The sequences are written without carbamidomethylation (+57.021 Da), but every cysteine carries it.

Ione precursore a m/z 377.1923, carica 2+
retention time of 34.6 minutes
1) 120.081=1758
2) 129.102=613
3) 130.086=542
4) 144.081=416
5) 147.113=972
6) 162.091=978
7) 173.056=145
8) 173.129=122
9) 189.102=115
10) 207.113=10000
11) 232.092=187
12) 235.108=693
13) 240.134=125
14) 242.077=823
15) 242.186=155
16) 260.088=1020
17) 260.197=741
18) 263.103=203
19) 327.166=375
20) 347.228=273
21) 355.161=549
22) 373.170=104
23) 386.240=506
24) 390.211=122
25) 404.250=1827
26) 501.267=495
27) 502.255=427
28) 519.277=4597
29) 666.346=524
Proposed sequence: SFN(deam)GSLK
Estimated confidence: confident, 99%
Mods: deamidation on N3; Chemical formula: C33H52N8O12; Theoretical neutral mass: 752.3705 Da; Mass error: -0.6 ppm; Cleavages seen: 6 of 6; From protein: Ribosyldihydronicotinamide dehydrogenase [quinone] (NQO2, P16083); Protein positions: 17-23; Order not fixed by the main ion series: none
Peak assignments:
* 147.113 = y1
* 260.197 = y2
* 347.228 = y3
* 404.250 = y4
* 519.277 = y5
* 666.346 = y6
* 235.108 = b2
* 129.102 = y1-H2O
* 130.086 = y1-NH3
* 242.186 = y2-H2O
* 386.240 = y4-H2O
* 501.267 = y5-H2O
* 502.255 = y5-NH3
* 207.113 = a2
* 173.056 = int. N(deam)G
* 242.077 = int. N(deam)GS-H2O
* 260.088 = int. N(deam)GS
* 263.103 = int. FN(deam)
* 373.170 = int. N(deam)GSL
* 120.081 = imm F

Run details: Biological source: Homo sapiens. enzyme=trypsin. Fragmentation = HCD.